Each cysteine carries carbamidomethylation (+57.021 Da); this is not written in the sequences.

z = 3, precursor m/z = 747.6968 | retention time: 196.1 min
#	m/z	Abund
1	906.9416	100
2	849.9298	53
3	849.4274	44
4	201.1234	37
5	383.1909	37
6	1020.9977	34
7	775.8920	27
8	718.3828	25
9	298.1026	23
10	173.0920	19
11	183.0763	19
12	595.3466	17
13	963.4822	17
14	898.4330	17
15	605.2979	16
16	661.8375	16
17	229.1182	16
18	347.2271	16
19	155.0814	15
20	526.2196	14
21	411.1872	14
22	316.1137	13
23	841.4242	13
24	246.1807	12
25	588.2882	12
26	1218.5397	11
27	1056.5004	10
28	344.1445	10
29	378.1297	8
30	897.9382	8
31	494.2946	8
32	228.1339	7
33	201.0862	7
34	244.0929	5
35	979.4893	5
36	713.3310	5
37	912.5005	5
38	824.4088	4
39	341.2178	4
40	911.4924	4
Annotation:
246.1807 y2
347.2271 y3
494.2946 y4
595.3466 y5
824.4088 y7
605.2979 y10 2+
661.8375 y11 2+
718.3828 y12 2+
775.8920 y13 2+
849.4274 y14 2+
906.9416 y15 2+
963.4822 y16 2+
1020.9977 y17 2+
1056.5004 y18 2+
201.0862 b2
316.1137 b3
897.9382 y15-H2O 2+
898.4330 y15-NH3 2+
183.0763 b2-H2O
298.1026 b3-H2O
411.1872 b4-H2O
526.2196 b5-H2O
173.0920 a2
201.1234 internal-TV
229.1182 internal-DI
344.1445 internal-DID
378.1297 internal-DFD
849.9298 y14 2+ 13C
Proposed sequence: EADIDFDIIRNDNDTFTVK
Estimated confidence: very strong
Modified residues: none
Calculated mass: 2240.0597 Da
Observed mass: 2240.069 Da
Residues whose order the peaks leave open: R10-D12, N13-D14, V18-K19

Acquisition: Material from Homo sapiens was analysed. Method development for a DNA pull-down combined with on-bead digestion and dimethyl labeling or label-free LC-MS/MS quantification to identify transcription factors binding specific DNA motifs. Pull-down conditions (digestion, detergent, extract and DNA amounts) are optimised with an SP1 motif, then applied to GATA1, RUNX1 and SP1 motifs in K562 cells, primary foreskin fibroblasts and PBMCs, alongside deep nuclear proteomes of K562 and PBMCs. The fragments were produced by HCD.